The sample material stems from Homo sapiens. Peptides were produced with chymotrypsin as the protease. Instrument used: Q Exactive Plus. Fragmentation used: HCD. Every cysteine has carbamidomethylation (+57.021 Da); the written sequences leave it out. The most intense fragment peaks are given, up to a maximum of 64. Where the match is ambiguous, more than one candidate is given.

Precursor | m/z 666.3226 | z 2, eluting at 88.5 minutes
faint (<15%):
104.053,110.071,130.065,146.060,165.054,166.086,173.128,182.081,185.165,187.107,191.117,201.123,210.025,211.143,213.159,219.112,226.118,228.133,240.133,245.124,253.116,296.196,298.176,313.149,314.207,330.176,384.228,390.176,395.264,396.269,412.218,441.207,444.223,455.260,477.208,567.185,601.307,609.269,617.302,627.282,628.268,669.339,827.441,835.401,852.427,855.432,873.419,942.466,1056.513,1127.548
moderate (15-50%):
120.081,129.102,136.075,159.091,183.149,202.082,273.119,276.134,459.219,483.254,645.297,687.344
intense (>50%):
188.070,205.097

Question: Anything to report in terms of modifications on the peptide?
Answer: None to report.

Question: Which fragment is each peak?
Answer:
y1+ 205.10
y7+ 687.34
b5+ 645.30
immonium W 159.09
int SGGA 273.12
b4+ 459.22
b2+ 202.08
y2+ 276.13
int PISGGA 483.25
int PI-CO 183.15
b7+ 855.43
b4-H2O+ 441.21
b11+ 1127.55
a5+ 617.30
y5+ 477.21
int PIS 298.18
b3+ 330.18
int IS 201.12
int PI 211.14
int IS-CO 173.13
b5-NH3+ 628.27
y7-H2O+ 669.34
int KEW 444.22
b5-H2O+ 627.28
y8+ 873.42
b10+ 1056.51
b8+ 942.47
b3-NH3+ 313.15
int PISGG 412.22
a7+ 827.44
y4+ 390.18

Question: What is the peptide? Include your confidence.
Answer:
- SNKEWPISGGAW (confidence 0.99)

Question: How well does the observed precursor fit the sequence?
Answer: The m/z should be 666.3226 in theory, so the error is 0.0 ppm.

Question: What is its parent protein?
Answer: Syntaxin-binding protein 5-like (STXBP5L, Q9Y2K9), residues 442 to 453.